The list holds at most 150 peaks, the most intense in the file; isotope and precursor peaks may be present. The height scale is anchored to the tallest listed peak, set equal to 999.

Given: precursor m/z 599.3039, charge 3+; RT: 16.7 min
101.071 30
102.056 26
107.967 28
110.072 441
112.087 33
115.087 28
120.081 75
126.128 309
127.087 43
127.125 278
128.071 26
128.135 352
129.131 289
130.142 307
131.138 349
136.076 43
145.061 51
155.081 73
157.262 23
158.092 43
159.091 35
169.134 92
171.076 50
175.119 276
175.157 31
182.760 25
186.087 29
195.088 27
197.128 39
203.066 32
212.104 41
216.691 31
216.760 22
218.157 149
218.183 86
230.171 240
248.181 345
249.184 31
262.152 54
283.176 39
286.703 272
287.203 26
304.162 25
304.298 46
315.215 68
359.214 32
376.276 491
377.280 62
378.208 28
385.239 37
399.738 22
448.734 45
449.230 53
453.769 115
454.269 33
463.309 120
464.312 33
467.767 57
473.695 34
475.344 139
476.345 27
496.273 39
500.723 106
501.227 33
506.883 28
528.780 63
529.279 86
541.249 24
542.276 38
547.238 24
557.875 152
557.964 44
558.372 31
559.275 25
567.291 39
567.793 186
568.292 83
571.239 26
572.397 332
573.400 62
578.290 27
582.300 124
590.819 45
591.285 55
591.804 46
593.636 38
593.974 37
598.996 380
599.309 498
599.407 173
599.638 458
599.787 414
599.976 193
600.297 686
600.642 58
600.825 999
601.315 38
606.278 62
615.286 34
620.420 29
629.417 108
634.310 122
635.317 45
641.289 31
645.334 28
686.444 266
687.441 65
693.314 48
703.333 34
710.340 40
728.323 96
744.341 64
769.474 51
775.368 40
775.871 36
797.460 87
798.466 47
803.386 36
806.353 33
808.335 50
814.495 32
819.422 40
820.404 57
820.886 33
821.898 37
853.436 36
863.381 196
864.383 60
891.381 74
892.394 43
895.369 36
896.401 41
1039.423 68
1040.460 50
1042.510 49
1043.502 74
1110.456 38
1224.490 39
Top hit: (tmt)-M(ox)NDSN(deam)SSGAGGPVK(tmt) (98%)
Calculated monoisotopic mass: 1794.8824 Da
Error: +4.2 ppm
Share of listed intensity explained: 33%
Backbone bonds with an ion: 12 of 13
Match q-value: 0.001
Protein match: Ras-related protein Rab-8B (Rab8b, P70550)
Organism: Rattus norvegicus
Measured neutral mass: 1794.890 Da
Residues the ladder does not order: N2-D3
Fragment assignments: 126.128 (reporter ion), 127.125 (reporter ion), 128.135 (reporter ion), 129.131 (reporter ion), 130.142 (reporter ion), 131.138 (reporter ion), 186.087 (GAG internal), 212.104 (GGP internal), 230.171 (tag ion), 286.703 (y3++), 287.203 (y3++ isotope), 315.215 (y4++), 376.276 (y1), 377.280 (y1 isotope), 475.344 (y2), 476.345 (y2 isotope), 542.276 (b3-CH4SO), 572.397 (y3), 573.400 (y3 isotope), 578.290 (a3), 606.278 (b3), 629.417 (y4), 686.444 (y5), 687.441 (y5 isotope), 693.314 (b4), 710.340 (y13++), 744.341 (b5-CH4SO), 797.460 (y7-NH3), 798.466 (y7-NH3 isotope), 808.335 (b5), 814.495 (y7), 895.369 (b6), 1039.423 (b8), 1110.456 (b9), 1224.490 (b11)

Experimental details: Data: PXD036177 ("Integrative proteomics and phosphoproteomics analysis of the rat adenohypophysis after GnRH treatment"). Species sampled: Rattus norvegicus. Recorded for this sample: material: adenohypophysis; multiplexed conditions: negative control and GnRH (gonadorelin) treated. Digestion: trypsin. Instrument: Q Exactive HF (fragmentation by HCD).